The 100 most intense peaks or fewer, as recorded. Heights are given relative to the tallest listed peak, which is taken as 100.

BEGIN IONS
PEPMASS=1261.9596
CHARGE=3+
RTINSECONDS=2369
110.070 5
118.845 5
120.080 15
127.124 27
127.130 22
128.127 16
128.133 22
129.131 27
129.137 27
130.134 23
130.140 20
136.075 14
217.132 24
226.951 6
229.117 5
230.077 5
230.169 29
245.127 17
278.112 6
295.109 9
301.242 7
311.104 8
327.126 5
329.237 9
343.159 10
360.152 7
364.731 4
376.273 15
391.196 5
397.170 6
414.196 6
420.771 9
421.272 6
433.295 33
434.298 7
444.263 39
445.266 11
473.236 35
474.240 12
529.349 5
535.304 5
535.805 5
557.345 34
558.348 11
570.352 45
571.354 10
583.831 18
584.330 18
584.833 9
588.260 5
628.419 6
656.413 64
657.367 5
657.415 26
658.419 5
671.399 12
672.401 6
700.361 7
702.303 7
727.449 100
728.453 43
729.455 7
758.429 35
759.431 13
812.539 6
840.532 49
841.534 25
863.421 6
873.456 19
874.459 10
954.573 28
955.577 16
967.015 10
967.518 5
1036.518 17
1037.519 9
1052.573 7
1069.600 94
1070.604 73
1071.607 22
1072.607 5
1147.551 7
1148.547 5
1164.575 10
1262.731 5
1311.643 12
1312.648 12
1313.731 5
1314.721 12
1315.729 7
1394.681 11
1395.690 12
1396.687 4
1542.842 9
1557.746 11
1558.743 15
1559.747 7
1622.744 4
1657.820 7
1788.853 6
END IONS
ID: [TMT6plex]-VDIVAINDPFIDLNYM[Oxidation]VYMFQYDSTHGK[TMT6plex] via the M+1 peak
Reliability: 60%
Lower-ranked matches: [TMT6plex]-VDIVAINDPFINVNYM[Oxidation]VYM[Oxidation]FQYDSTHGK[TMT6plex] [30%]
Measured neutral mass: 3782.857 Da (M+1 peak)
Peak assignments (best match):
m/z 376.273: y1
m/z 433.295: y2
m/z 570.352: y3
m/z 671.399: y4
m/z 758.429: y5
m/z 873.456: y6
m/z 1036.518: y7
m/z 1164.575: y8
m/z 1311.643: y9
m/z 329.237: b1
m/z 444.263: b2
m/z 557.345: b3
m/z 656.413: b4
m/z 727.449: b5
m/z 840.532: b6
m/z 954.573: b7
m/z 1069.600: b8
m/z 1313.731: b10
m/z 1147.551: y8-NH3
m/z 1052.573: b8-NH3
m/z 301.242: a1
m/z 529.349: a3
m/z 628.419: a4
m/z 812.539: a6
m/z 217.132: internal PF-CO
m/z 229.117: internal DI
m/z 230.077: internal ND
m/z 245.127: internal PF
m/z 278.112: internal NY
m/z 295.109: internal YM
m/z 311.104: internal YM[Oxidation]
m/z 327.126: internal NDP
m/z 343.159: internal IND
m/z 360.152: internal DPF
m/z 391.196: internal LNY
m/z 414.196: internal AIND
m/z 473.236: internal DPFI
m/z 700.361: internal PFIDLN
m/z 110.070: H immonium
m/z 120.080: F immonium
m/z 136.075: Y immonium
m/z 230.169: whole tag
m/z 127.124: reporter ion
m/z 127.130: reporter ion
m/z 128.127: reporter ion
m/z 128.133: reporter ion
m/z 129.131: reporter ion
m/z 129.137: reporter ion
m/z 130.134: reporter ion
m/z 130.140: reporter ion
m/z 434.298: y2 isotope
m/z 445.266: b2 isotope
m/z 474.240: internal DPFI isotope
m/z 558.348: b3 isotope
m/z 571.354: y3 isotope
m/z 657.415: b4 isotope
m/z 658.419: b4 2nd isotope
m/z 672.401: y4 isotope
m/z 728.453: b5 isotope
m/z 729.455: b5 2nd isotope
m/z 759.431: y5 isotope
m/z 841.534: b6 isotope
m/z 874.459: y6 isotope
m/z 955.577: b7 isotope
m/z 1037.519: y7 isotope
m/z 1070.604: b8 isotope
m/z 1071.607: b8 2nd isotope
m/z 1072.607: b8 3rd isotope
m/z 1148.547: y8-NH3 isotope
m/z 1312.648: y9 isotope

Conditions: The digestion used trypsin. The technique used to fragment the peptides was HCD.